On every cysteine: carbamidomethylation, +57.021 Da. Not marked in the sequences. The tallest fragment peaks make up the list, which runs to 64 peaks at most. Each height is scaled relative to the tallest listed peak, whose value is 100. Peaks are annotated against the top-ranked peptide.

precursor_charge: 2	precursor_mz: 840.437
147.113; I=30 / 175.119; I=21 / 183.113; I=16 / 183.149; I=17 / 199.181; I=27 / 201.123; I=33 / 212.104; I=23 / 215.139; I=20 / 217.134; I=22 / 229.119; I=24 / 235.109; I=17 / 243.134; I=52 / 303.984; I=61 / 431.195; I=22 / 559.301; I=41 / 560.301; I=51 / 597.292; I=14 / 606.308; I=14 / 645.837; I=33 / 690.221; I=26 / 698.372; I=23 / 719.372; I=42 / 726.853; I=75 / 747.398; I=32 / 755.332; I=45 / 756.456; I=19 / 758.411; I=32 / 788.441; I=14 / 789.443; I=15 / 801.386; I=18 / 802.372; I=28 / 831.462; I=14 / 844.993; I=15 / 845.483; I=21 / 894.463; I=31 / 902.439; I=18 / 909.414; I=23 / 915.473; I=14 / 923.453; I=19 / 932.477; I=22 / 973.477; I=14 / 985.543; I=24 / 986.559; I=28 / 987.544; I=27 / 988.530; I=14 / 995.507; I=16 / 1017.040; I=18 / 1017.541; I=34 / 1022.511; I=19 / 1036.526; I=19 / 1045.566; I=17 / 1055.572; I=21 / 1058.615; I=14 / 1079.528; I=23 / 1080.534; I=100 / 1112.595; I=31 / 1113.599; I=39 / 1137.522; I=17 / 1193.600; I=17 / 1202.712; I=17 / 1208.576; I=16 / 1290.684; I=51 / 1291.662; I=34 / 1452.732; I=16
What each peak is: 147.113 (y1 +K), 747.398 (y7), 894.463 (y8 +F), 1080.534 (y10 +DA), 1193.600 (y11 +L), 1290.684 (y12 +P), 645.837 (y12^2), 719.372 (y13^2 +F), 243.134 (b2 +LE), 915.473 (b8-H2O), 215.139 (a2)
Best candidate: LEFPLDAFSTQQGVK, 99%
Chemical formula: C77H118N18O24
Share of listed intensity explained: 25%
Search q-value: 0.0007
Precursor neutral mass: 1678.859 Da

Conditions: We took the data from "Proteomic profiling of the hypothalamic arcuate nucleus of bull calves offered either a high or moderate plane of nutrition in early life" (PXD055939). Biological source: Bos taurus. Sample details: material: hypothalamic arcuate nucleus. The peptides result from digestion with trypsin. The mass spectrometer used was Q Exactive HF, with HCD as the fragmentation method.